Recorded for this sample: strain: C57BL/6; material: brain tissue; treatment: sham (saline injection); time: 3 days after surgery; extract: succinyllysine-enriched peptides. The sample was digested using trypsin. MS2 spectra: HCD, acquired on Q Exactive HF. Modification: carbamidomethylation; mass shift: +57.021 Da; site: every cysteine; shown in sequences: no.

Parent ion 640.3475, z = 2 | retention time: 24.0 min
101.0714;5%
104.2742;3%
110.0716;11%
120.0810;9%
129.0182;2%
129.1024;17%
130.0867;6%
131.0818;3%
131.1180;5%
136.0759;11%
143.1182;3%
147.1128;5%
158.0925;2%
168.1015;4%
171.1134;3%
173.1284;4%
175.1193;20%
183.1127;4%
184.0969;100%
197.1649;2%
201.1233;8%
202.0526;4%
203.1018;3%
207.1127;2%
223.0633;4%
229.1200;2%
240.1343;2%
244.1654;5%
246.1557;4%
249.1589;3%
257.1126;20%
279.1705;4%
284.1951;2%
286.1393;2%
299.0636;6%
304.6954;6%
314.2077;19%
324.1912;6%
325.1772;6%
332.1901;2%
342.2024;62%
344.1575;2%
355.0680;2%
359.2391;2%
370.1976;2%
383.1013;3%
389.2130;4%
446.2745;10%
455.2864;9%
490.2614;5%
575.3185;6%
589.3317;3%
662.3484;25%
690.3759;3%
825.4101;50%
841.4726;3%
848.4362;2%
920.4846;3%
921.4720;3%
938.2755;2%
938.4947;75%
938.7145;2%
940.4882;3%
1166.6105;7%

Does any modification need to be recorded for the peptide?
Yes, report succinylation on K2.

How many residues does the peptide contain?
10 residues.

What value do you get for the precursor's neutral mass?
Applying (m/z − 1.00728) × 2 yields 1278.680 Da.

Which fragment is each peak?
- 175.12: y1 +R
- 246.16: y2 +A
- 359.24: y3 +L
- 446.27: y4 +S
- 575.32: y5 +E
- 662.35: y6 +S
- 825.41: y7 +Y
- 938.49: y8 +L
- 1166.61: y9 +K(succ)
- 342.20: b2 +IK(succ)
- 455.29: b3 +L
- 158.09: y1-NH3
- 920.48: y8-H2O
- 324.19: b2-H2O
- 325.18: b2-NH3
- 314.21: a2
- 173.13: int. SL-CO
- 183.11: int. SL-H2O
- 201.12: int. SL
- 136.08: Y immonium

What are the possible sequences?
IK(succ)LYSESLAR
Est. probability: 99%
Lower-ranked matches: -

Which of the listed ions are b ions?
b2 and b3.

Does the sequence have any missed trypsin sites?
Zero.

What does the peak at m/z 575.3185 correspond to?
The peak at m/z 575.3185 is assigned to y5, which represents the last 5 residues (ESLAR), charge 1+.

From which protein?
Rab GDP dissociation inhibitor alpha (Gdi1, P50396), residues 209 to 218 (other genes whose proteins hold it: 1).